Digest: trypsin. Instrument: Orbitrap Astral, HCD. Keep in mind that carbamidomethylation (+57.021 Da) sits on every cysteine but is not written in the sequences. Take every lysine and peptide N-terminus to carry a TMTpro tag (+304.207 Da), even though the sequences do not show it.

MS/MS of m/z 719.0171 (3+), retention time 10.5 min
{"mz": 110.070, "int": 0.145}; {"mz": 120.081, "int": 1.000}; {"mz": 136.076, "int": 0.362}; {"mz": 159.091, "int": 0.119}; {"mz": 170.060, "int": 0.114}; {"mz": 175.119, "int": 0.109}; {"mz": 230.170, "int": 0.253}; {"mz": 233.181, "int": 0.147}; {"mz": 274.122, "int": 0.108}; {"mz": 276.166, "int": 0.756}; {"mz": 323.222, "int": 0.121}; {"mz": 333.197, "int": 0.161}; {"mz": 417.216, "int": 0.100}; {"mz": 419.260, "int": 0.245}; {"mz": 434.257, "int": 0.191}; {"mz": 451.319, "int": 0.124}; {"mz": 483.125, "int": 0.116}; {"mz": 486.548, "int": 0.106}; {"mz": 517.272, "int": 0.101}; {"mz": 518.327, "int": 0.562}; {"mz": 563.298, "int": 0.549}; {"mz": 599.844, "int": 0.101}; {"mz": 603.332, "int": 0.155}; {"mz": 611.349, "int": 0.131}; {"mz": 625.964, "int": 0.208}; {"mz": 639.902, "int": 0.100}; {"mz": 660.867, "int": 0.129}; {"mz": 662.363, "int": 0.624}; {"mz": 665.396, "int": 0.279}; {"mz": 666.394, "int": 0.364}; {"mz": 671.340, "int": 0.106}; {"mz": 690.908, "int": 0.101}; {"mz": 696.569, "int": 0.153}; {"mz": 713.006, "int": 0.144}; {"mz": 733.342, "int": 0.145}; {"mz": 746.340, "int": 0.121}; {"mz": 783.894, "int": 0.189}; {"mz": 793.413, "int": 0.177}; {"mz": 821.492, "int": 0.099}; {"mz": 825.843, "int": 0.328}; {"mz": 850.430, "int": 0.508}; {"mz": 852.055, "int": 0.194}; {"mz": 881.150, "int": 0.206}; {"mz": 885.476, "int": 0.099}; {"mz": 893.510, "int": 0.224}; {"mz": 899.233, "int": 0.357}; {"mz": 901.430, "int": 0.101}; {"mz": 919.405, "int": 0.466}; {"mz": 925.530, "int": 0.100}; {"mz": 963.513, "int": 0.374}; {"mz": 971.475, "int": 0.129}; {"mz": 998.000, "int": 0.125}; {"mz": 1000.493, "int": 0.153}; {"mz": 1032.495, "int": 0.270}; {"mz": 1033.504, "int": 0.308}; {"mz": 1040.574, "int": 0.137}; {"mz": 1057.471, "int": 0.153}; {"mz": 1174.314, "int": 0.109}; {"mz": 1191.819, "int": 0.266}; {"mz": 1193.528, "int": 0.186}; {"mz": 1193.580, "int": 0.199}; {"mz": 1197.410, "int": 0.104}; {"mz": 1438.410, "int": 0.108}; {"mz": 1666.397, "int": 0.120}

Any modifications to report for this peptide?
No, nothing to report.

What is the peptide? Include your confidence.
  EEVMGLCIGELNDDTR (secure, 99%)

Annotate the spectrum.
* 175.12 = y(1) +R
* 276.17 = y(2) +T
* 733.34 = y(6)
* 919.41 = y(8) +GE
* 1032.50 = y(9) +I
* 434.26 = b(1) +E
* 563.30 = b(2) +E
* 662.36 = b(3) +V
* 793.41 = b(4) +M
* 850.43 = b(5) +G
* 963.51 = b(6) +L
* 713.01 = precursor-H2O³⁺
* 1033.50 = y(9) M+1

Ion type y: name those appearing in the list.
y1, y2, y6, y8 and y9.

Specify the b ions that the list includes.
b1, b2, b3, b4, b5 and b6.